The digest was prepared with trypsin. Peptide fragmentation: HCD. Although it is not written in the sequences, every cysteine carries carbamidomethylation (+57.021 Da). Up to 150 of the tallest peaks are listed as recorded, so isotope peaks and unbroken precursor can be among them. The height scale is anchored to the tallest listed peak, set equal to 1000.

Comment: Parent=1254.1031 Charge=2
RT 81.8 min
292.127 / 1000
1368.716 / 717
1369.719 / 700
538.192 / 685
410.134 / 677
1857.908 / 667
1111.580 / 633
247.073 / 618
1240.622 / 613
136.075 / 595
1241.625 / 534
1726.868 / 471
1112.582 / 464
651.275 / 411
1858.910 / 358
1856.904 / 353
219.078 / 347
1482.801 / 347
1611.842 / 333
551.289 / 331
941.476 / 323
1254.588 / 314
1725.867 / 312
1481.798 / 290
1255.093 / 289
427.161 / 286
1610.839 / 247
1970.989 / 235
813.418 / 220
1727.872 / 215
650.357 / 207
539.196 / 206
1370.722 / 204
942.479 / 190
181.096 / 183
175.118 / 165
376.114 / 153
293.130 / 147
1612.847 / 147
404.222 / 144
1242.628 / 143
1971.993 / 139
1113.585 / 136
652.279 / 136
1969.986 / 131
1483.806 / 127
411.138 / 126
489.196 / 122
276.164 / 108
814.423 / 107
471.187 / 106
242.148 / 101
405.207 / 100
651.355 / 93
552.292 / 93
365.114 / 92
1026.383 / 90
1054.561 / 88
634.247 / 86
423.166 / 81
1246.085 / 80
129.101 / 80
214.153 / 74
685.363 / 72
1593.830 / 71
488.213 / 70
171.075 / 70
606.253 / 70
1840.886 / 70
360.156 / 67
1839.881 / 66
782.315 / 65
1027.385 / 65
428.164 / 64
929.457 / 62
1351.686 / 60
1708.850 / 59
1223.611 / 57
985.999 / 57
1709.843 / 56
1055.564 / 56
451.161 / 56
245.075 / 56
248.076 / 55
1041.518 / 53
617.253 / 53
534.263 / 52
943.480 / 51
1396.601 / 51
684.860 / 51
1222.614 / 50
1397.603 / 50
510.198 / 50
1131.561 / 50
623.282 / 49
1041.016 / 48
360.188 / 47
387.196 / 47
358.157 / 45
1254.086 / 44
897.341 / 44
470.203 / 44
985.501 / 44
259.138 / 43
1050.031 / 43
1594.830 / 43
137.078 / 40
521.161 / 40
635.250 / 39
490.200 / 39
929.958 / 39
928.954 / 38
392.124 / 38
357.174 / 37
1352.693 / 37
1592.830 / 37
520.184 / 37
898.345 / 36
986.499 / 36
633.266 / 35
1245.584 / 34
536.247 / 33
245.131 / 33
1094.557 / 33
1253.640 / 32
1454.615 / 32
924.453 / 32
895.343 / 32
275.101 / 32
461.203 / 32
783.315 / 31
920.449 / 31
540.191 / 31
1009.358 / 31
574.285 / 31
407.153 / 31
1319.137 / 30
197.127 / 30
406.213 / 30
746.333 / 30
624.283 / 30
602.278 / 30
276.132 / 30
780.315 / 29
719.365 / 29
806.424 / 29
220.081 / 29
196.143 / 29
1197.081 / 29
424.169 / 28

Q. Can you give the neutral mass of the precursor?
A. First m/z − 1.00728, then × 2: 2506.192 Da.

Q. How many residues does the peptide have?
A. 20 residues in total.

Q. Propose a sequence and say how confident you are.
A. DMYQIMDEIKEGIQYVFQTR
Confidence: 99%

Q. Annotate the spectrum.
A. 175.118 (y1); 276.164 (y2); 404.222 (y3); 551.289 (y4); 650.357 (y5); 813.418 (y6); 941.476 (y7); 1054.561 (y8); 1111.580 (y9); 1240.622 (y10); 1368.716 (y11); 684.860 (y11++); 1481.798 (y12); 1610.839 (y13); 1725.867 (y14); 1856.904 (y15); 928.954 (y15++); 1969.986 (y16); 985.501 (y16++); 247.073 (b2); 410.134 (b3); 538.192 (b4); 651.275 (b5); 782.315 (b6); 897.341 (b7); 1026.383 (b8); 1396.601 (b11); 259.138 (y2-NH3); 387.196 (y3-NH3); 534.263 (y4-NH3); 924.453 (y7-NH3); 1094.557 (y9-NH3); 1222.614 (y10-H2O); 1351.686 (y11-NH3); 1592.830 (y13-H2O); 1708.850 (y14-NH3); 1839.881 (y15-NH3); 920.449 (y15-NH3++); 1041.016 (y17-NH3++); 392.124 (b3-H2O); 520.184 (b4-H2O); 521.161 (b4-NH3); 633.266 (b5-H2O); 634.247 (b5-NH3); 1009.358 (b8-NH3); 219.078 (a2); 510.198 (a4); 623.282 (a5); 1245.584 (precursor-NH3++); 1254.086 (precursor++); 214.153 (internal QI-CO); 242.148 (internal QI); 245.075 (internal DE); 245.131 (internal IM); 276.132 (internal FQ); 292.127 (internal YQ); 358.157 (internal DEI); 360.156 (internal IMD); 376.114 (internal MDE); 405.207 (internal YQI); 423.166 (internal MYQ); 488.213 (internal QIMD); 489.196 (internal IMDE); 536.247 (internal MYQI); 136.075 (immonium Y); 137.078 (immonium Y 13C); 220.081 (a2 13C); 248.076 (b2 13C); 293.130 (internal YQ 13C); 406.213 (internal YQI 13C); 411.138 (b3 13C); 424.169 (internal MYQ 13C); 490.200 (internal IMDE 13C); 539.196 (b4 13C); 552.292 (y4 13C); 624.283 (a5 13C); 635.250 (b5-NH3 13C); 651.355 (y5 13C); 652.279 (b5 13C); 685.363 (y11++ 13C); 783.315 (b6 13C); 814.423 (y6 13C); 898.345 (b7 13C); 929.457 (y15++ 13C); 929.958 (y15++ 13C2); 942.479 (y7 13C); 943.480 (y7 13C2); 985.999 (y16++ 13C); 986.499 (y16++ 13C2); 1027.385 (b8 13C); 1041.518 (y17-NH3++ 13C); 1055.564 (y8 13C); 1112.582 (y9 13C); 1113.585 (y9 13C2); 1223.611 (y10-H2O 13C); 1241.625 (y10 13C); 1242.628 (y10 13C2); 1246.085 (precursor-NH3++ 13C); 1352.693 (y11-NH3 13C); 1369.719 (y11 13C); 1370.722 (y11 13C2); 1397.603 (b11 13C); 1482.801 (y12 13C); 1483.806 (y12 13C2); 1593.830 (y13-H2O 13C); 1594.830 (y13-H2O 13C2); 1611.842 (y13 13C); 1612.847 (y13 13C2); 1709.843 (y14-NH3 13C); 1726.868 (y14 13C); 1727.872 (y14 13C2); 1840.886 (y15-NH3 13C); 1857.908 (y15 13C); 1858.910 (y15 13C2); 1970.989 (y16 13C); 1971.993 (y16 13C2)

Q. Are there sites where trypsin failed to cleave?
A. It contains 1, located after K10.

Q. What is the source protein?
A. Alanine--glyoxylate aminotransferase (AGXT, P21549), residues 52 to 71.

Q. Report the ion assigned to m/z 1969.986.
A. The ion y16 gives the peak at m/z 1969.986; it corresponds to the last 16 residues (IMDEIKEGIQYVFQTR), charge 1+.

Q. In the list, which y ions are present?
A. y1, y2, y3, y4, y5, y6, y7, y8, y9, y10, y11, y12, y13, y14, y15 and y16.